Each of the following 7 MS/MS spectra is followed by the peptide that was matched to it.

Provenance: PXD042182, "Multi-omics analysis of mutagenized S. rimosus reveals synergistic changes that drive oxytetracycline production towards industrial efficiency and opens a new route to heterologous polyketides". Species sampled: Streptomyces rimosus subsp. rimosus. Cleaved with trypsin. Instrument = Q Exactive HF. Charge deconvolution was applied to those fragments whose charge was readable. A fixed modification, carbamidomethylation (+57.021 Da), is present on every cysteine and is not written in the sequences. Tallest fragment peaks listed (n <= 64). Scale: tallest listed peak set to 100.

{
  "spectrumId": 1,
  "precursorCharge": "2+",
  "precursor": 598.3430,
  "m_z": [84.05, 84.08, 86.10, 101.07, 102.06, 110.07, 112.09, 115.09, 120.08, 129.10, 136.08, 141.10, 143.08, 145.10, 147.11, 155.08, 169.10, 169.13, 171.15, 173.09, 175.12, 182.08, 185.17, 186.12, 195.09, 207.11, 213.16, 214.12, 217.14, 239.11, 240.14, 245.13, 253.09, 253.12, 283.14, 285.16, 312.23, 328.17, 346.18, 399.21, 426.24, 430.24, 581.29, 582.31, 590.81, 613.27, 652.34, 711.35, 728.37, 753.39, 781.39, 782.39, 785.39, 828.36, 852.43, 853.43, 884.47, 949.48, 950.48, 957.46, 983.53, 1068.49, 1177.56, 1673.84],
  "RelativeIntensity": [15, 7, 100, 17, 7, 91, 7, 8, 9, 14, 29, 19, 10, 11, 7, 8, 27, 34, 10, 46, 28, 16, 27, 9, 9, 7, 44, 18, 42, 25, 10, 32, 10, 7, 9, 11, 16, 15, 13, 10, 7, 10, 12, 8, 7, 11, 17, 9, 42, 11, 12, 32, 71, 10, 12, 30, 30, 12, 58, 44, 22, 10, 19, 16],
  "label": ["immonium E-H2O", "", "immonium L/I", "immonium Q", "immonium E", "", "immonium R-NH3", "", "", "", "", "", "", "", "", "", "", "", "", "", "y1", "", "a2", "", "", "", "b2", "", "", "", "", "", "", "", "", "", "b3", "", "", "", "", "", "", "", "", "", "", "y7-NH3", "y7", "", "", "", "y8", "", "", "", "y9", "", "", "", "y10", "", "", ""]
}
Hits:
* LVVVGPAEQAGR - probable

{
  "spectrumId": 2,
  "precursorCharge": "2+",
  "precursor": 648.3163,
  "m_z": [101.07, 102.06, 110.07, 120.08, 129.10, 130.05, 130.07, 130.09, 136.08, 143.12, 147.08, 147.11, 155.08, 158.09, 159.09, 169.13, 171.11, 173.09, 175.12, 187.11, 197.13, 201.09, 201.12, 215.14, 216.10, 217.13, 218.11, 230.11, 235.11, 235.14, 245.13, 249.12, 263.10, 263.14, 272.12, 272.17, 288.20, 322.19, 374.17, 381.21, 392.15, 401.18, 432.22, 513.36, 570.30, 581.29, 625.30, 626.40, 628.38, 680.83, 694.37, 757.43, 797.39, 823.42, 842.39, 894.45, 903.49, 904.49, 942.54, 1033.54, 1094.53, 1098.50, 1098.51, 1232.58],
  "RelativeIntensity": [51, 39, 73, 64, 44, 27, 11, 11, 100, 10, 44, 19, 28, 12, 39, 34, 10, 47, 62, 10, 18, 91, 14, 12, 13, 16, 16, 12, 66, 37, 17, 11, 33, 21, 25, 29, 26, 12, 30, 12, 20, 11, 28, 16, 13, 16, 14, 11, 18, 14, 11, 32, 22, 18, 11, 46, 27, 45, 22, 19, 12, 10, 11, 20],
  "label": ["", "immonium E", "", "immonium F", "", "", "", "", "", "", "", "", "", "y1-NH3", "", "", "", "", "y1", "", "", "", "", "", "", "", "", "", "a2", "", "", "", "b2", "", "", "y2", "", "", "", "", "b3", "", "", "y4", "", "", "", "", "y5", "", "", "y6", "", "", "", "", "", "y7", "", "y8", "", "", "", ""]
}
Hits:
* DFEFEDLKPR - secure

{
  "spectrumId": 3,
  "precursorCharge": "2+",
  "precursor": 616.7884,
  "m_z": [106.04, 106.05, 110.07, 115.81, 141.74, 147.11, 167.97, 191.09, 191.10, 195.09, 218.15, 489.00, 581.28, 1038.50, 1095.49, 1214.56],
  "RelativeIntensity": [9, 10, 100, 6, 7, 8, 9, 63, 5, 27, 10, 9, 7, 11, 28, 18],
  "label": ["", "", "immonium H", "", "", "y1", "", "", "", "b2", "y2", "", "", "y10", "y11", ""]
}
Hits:
* HGGTICTSSNAK - probable

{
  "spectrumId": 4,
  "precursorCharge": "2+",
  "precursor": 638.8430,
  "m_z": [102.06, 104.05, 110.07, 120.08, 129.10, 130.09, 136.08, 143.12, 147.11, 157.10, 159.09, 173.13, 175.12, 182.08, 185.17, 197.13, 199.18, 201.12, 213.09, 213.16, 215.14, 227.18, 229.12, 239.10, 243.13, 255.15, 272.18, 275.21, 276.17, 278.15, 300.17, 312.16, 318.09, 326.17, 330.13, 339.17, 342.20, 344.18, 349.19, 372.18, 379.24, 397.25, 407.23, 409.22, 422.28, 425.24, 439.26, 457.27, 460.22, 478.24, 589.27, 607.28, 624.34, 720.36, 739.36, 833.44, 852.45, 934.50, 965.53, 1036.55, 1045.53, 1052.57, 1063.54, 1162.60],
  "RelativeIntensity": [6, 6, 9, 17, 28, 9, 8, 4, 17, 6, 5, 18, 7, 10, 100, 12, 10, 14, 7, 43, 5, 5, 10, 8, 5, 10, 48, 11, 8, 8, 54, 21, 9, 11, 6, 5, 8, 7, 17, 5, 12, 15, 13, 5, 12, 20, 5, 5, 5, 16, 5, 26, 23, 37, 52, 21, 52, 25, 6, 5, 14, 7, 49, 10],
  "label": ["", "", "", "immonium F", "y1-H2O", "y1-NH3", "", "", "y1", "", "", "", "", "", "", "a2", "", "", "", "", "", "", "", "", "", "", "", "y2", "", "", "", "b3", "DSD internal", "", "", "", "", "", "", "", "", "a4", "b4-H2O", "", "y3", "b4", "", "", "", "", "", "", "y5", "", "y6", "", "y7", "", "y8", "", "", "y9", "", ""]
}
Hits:
* (pyro)-QLSLLDSDFKK - secure
Further peaks fit a co-eluting peptide: IVETLIEEAMK [z=2] - 213.16: b2, 278.15: y2, 342.20: b3, 349.19: y3, 478.24: y4, 607.28: y5, 720.36: y6, 833.44: y7, 934.50: y8, 1063.54: y9, 1162.60: y10

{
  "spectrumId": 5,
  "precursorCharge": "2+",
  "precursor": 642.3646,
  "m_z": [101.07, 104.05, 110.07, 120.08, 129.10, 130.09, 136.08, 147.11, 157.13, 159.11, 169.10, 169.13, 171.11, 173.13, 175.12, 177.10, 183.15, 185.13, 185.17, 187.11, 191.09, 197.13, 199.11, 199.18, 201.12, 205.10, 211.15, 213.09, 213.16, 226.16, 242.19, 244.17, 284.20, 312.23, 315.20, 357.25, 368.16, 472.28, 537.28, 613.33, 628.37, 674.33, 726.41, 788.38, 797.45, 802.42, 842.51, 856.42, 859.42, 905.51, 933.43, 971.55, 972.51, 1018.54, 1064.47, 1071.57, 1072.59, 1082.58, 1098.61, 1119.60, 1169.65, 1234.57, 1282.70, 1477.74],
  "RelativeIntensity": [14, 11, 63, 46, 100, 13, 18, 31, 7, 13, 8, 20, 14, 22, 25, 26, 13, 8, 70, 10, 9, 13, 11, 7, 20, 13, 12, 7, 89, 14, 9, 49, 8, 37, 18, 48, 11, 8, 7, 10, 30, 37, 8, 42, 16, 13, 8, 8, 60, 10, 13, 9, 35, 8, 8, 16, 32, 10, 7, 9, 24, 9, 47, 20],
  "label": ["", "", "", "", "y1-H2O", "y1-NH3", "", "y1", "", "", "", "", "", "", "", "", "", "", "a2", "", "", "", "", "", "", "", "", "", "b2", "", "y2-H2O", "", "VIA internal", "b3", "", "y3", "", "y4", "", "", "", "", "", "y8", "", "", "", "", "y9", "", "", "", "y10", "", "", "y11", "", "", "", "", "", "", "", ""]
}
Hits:
* LVVIAGGSDDPLK - secure

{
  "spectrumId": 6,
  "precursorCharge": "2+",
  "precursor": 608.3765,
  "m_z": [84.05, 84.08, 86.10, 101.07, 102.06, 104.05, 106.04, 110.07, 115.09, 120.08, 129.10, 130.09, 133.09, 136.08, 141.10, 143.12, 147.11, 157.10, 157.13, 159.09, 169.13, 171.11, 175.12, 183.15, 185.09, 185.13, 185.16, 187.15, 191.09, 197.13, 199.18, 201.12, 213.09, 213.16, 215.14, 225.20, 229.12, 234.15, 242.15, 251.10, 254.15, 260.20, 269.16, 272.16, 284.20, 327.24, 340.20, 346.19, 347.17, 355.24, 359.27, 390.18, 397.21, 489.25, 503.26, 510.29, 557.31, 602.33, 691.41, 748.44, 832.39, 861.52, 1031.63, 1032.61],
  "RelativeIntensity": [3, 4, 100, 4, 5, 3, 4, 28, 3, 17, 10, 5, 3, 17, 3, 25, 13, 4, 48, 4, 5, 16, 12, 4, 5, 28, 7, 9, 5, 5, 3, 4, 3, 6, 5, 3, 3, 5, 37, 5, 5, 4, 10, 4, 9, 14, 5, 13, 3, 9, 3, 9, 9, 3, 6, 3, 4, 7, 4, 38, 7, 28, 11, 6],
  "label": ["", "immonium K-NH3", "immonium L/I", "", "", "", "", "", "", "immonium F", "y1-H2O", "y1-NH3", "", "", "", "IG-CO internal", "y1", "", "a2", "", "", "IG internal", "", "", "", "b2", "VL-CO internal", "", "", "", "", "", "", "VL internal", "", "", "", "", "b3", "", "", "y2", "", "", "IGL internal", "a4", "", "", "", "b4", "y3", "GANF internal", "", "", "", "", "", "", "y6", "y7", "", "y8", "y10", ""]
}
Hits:
* AIGLLGANFVLK - secure

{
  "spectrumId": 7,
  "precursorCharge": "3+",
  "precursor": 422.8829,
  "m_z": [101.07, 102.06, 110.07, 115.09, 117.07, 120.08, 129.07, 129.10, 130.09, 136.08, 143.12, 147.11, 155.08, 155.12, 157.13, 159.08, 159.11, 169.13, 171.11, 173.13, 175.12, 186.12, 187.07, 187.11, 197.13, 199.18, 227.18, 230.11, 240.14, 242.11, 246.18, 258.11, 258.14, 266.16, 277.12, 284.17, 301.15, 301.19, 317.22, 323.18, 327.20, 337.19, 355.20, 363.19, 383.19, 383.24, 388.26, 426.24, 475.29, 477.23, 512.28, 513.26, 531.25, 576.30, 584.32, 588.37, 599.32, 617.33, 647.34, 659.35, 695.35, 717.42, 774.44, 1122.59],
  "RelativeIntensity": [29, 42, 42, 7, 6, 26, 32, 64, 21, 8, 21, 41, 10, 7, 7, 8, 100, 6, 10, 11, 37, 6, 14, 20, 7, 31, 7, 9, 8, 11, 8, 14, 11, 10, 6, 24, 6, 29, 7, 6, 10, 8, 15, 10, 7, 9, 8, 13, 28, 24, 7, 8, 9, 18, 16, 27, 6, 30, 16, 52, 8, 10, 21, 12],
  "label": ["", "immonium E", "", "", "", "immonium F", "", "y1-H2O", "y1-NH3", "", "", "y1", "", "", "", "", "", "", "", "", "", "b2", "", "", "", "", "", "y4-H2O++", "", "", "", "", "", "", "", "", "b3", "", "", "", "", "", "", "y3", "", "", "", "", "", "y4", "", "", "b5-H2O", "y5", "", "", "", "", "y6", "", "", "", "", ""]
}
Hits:
* GKDFTAAVNSEK - secure